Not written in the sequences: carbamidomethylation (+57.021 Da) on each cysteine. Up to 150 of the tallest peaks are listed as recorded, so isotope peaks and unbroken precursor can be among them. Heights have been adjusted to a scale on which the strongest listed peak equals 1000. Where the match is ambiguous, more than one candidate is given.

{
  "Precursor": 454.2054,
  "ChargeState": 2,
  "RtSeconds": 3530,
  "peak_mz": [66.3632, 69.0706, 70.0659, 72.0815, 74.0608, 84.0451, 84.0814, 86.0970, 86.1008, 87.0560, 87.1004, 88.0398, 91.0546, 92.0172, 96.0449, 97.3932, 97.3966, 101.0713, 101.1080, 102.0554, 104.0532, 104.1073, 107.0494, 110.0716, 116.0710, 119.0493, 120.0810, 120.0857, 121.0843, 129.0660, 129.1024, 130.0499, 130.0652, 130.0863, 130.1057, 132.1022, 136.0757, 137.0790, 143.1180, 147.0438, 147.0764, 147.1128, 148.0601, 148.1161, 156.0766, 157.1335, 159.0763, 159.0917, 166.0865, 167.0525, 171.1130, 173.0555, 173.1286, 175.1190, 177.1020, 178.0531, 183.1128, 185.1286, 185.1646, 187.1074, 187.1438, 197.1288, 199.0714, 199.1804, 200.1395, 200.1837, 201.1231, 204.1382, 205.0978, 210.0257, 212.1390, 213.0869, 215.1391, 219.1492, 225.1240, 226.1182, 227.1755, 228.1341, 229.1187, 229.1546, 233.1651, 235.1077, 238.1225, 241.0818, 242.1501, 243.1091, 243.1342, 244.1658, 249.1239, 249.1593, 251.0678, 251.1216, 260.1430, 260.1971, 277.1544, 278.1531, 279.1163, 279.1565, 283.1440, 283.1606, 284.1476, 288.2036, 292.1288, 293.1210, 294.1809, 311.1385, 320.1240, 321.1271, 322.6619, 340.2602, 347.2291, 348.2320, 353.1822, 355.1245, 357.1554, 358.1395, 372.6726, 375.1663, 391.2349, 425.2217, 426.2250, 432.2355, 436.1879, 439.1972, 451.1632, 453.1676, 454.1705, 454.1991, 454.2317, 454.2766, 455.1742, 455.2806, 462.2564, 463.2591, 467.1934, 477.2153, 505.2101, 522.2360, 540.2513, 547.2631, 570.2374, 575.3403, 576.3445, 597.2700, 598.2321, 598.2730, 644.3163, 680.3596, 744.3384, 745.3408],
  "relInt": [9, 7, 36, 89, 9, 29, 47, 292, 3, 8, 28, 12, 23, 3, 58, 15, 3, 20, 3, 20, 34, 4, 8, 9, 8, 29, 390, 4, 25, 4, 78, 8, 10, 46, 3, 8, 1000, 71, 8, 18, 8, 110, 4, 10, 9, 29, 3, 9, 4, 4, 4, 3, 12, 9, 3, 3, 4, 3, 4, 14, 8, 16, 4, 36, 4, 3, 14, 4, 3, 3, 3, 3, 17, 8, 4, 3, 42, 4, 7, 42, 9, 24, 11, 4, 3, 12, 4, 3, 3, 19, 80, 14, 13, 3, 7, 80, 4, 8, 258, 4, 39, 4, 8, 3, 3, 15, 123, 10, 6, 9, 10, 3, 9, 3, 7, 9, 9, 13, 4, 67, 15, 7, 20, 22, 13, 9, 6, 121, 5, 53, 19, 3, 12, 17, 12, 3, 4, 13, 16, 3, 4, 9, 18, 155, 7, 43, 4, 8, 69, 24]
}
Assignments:
imm(K-NH3) 84.0814
imm(D) 88.0398
imm(K) 101.1080
imm(M) 104.0532
imm(F) 120.0810
imm(F)+i 121.0843
y1-H2O 129.1024
y1-NH3 130.0863
imm(Y) 136.0757
imm(Y)+i 137.0790
y1 147.1128
y1+i 148.1161
int GD 173.0555
int FG-CO 177.1020
int FG 205.0978
int FM-CO 251.1216
y2-H2O 260.1430
y2 278.1531
int FM 279.1163
y2+i 279.1565
a2 283.1440
a2+i 284.1476
b2 311.1385
int FGD 320.1240
int FGD+i 321.1271
y6²⁺ 372.6726
y3 425.2217
y3+i 426.2250
int GDFM 451.1632
int FGDF 467.1934
y4-H2O 522.2360
y4 540.2513
y5 597.2700
y5+i 598.2730
y6 744.3384
y6+i 745.3408
Putative peptide: YFGDFMK
Match confidence: confident
Modifications: none | Chemical formula: C44H58N8O11S | Share of listed intensity explained: 62% | Backbone bonds with an ion: 6 of 6 | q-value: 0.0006 | Protein: NIPSNAP domain-containing protein (PLOB_00043321, A0ABN8PJP7) | Protein positions: 282-288 | Organism: Porites lobata | Precursor neutral mass: 906.396 Da

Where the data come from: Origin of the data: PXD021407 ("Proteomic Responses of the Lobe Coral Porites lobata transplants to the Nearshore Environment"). The specimen is from Porites lobata. The sample: material: coral fragment; extract: host S9 post-mitochondrial protein fraction, tryptic digest. The protein sample was treated with trypsin for digestion. Instrument: Q Exactive; fragmentation: HCD.